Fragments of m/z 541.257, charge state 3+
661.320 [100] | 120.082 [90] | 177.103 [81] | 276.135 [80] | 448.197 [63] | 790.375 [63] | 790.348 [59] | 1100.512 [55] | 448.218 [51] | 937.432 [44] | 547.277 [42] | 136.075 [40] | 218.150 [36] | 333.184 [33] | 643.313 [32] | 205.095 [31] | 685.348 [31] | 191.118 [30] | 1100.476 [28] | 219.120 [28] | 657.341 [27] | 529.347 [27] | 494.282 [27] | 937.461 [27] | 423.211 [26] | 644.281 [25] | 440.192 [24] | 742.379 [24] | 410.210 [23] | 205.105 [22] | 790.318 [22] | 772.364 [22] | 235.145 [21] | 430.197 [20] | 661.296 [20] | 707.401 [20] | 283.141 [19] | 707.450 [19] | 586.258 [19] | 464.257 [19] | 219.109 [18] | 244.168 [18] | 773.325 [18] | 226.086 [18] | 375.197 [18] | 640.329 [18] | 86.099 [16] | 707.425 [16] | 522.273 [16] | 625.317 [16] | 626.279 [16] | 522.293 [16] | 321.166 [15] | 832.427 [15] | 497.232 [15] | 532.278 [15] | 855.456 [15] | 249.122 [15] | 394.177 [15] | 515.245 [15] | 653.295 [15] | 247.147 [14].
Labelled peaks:
218.150 y2 +AK
448.197 y4 +DD
547.277 y5 +V
661.320 y6 +N
790.348 y7 +E
937.432 y8 +F
1100.476 y9 +Y
205.095 b2 +GF
276.135 b3 +A
423.211 b4 +F
522.273 b5 +V
685.348 b6 +Y
430.197 y4-H2O
643.313 y6-H2O
644.281 y6-NH3
773.325 y7-NH3
177.103 a2
657.341 a6
247.147 FV internal
410.210 FVY internal
120.082 immonium F
136.075 immonium Y
Assignment: GFAFVYFENVDDAK
Probability: 99%
Modifications: none | Calculated monoisotopic mass: 1620.7460 Da | Cleavages seen: 10 of 13 | Taxon: Homo sapiens | Order not fixed by the main ion series: G1-F2, A13-K14

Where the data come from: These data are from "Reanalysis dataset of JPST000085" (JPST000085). This one is from Homo sapiens. Conditions of this sample: strain: 585A1 induced pluripotent stem cell line; material: cells. Protease: trypsin. Note that the instrument was TripleTOF 5600.